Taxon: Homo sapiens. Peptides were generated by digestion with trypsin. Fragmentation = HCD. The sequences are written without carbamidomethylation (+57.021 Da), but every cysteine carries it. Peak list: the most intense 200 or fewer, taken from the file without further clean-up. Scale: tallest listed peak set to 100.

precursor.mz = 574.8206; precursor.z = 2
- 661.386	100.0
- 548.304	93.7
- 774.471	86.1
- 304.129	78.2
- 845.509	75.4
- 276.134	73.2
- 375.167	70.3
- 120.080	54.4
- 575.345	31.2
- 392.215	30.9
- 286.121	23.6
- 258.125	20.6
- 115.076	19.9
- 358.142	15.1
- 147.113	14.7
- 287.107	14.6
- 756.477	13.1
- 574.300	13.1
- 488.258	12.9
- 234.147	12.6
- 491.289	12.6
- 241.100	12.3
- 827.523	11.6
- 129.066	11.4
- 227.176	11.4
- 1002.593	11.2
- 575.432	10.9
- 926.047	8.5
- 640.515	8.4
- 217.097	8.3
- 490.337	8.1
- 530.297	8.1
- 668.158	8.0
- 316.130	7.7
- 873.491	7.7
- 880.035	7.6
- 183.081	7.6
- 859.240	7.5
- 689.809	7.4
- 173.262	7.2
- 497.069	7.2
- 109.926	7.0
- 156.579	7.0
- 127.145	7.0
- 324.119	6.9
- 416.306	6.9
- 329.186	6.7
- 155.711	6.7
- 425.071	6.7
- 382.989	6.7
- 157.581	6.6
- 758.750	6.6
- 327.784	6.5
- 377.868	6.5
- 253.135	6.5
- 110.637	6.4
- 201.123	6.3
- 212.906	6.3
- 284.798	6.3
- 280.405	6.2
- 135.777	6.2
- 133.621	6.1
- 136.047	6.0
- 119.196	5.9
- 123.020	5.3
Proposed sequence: [Acetyl]-NFALLGVGTSK 99%
Elemental formula: C52H85N13O16 | Mass error: +2.5 ppm | Explained intensity: 67% | Cleavages seen: 8 of 10 | Taxon: Homo sapiens | Precursor neutral mass: 1147.627 Da
Marked peaks: 120.080 [imm(F)]; 129.066 [a1]; 147.113 [y1]; 227.176 [int. LL]; 234.147 [y2]; 276.134 [a2]; 286.121 [b2-H2O]; 287.107 [b2-NH3]; 304.129 [b2]; 358.142 [b3-NH3]; 375.167 [b3]; 392.215 [y4]; 488.258 [b4]; 491.289 [y5]; 530.297 [y6-H2O]; 548.304 [y6]; 661.386 [y7]; 774.471 [y8]; 845.509 [y9]